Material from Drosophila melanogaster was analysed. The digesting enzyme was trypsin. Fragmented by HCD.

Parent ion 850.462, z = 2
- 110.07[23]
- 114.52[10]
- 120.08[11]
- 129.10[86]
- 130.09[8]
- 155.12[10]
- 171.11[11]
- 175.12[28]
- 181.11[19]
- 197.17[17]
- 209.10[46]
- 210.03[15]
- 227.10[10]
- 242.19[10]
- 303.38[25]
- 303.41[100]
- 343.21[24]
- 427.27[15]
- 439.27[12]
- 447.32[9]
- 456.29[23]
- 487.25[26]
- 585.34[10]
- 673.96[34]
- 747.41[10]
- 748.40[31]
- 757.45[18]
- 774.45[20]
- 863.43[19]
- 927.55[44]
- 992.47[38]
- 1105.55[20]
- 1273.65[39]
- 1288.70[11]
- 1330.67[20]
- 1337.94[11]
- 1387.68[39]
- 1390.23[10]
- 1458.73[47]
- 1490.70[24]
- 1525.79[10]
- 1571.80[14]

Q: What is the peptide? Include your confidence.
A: KLAGGPAIEDYELPAR (confidence 0.99)

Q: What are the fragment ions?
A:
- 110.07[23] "unassigned"
- 114.52[10] "unassigned"
- 120.08[11] "unassigned"
- 129.10[86] "unassigned"
- 130.09[8] "unassigned"
- 155.12[10] "unassigned"
- 171.11[11] "unassigned"
- 175.12[28] "y1"
- 181.11[19] "unassigned"
- 197.17[17] "unassigned"
- 209.10[46] "unassigned"
- 210.03[15] "unassigned"
- 227.10[10] "unassigned"
- 242.19[10] "b2"
- 303.38[25] "unassigned"
- 303.41[100] "unassigned"
- 343.21[24] "y3"
- 427.27[15] "b5"
- 439.27[12] "y4-NH3"
- 447.32[9] "unassigned"
- 456.29[23] "y4"
- 487.25[26] "unassigned"
- 585.34[10] "y5"
- 673.96[34] "unassigned"
- 747.41[10] "unassigned"
- 748.40[31] "y6"
- 757.45[18] "unassigned"
- 774.45[20] "unassigned"
- 863.43[19] "y7"
- 927.55[44] "unassigned"
- 992.47[38] "y8"
- 1105.55[20] "y9"
- 1273.65[39] "y11"
- 1288.70[11] "unassigned"
- 1330.67[20] "y12"
- 1337.94[11] "unassigned"
- 1387.68[39] "y13"
- 1390.23[10] "unassigned"
- 1458.73[47] "y14"
- 1490.70[24] "unassigned"
- 1525.79[10] "b15"
- 1571.80[14] "y15"

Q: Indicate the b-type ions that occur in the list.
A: b2, b5 and b15.

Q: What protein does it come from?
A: FI15226p1 (CG8446-RE, G2J5Y4), residues 44 to 59 (shared; other genes: 1).

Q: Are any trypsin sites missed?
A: Yes; the enzyme missed 1, after K1.

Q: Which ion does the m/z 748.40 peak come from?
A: It is y6 at m/z 748.40: the last 6 residues (YELPAR), charge 1+.